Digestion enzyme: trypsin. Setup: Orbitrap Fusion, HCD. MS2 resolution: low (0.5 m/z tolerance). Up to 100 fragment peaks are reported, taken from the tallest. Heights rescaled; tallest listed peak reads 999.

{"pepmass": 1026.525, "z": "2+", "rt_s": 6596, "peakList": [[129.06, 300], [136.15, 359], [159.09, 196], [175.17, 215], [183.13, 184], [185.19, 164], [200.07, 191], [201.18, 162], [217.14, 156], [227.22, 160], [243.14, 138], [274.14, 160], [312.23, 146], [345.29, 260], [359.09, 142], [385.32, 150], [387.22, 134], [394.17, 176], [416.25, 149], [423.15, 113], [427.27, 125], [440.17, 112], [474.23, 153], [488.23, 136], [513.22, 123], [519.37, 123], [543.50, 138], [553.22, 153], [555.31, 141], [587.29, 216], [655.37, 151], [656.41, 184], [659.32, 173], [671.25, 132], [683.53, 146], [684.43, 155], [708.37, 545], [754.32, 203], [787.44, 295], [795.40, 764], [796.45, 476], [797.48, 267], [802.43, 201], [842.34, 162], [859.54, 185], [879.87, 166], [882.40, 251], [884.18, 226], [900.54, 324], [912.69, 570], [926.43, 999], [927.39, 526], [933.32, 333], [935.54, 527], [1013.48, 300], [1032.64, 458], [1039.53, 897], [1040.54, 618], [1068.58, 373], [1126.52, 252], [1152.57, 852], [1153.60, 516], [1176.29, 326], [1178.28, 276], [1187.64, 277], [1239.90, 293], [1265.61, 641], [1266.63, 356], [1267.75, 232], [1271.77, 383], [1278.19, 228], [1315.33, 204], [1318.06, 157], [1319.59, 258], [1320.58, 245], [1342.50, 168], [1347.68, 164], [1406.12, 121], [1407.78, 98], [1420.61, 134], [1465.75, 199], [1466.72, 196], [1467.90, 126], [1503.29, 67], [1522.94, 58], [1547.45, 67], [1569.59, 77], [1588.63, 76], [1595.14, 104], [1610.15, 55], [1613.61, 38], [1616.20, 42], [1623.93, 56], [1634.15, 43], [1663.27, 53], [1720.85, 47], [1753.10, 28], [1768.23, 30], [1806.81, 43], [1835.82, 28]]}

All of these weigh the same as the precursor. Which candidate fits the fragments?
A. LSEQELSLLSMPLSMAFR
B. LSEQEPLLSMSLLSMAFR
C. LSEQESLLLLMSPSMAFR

C, LSEQESLLLLMSPSMAFR. Matches among the b and y ions: 13 for A, 8 for B and 16 for C.

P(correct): 99%
Peak assignments: 175.17 (y1), 183.13 (b2-H2O), 201.18 (b2), 312.23 (b3-H2O), 440.17 (b4-H2O), 587.29 (b5), 656.41 (b6-H2O), 708.37 (y6), 787.44 (b7), 795.40 (y7), 796.45 (y7 13C), 882.40 (b8-H2O), 900.54 (b8), 926.43 (y8), 927.39 (y8 13C), 1013.48 (b9), 1039.53 (y9), 1040.54 (y9 13C), 1126.52 (b10), 1152.57 (y10), 1153.60 (y10 13C), 1265.61 (y11), 1266.63 (y11 13C), 1465.75 (y13), 1466.72 (y13 13C)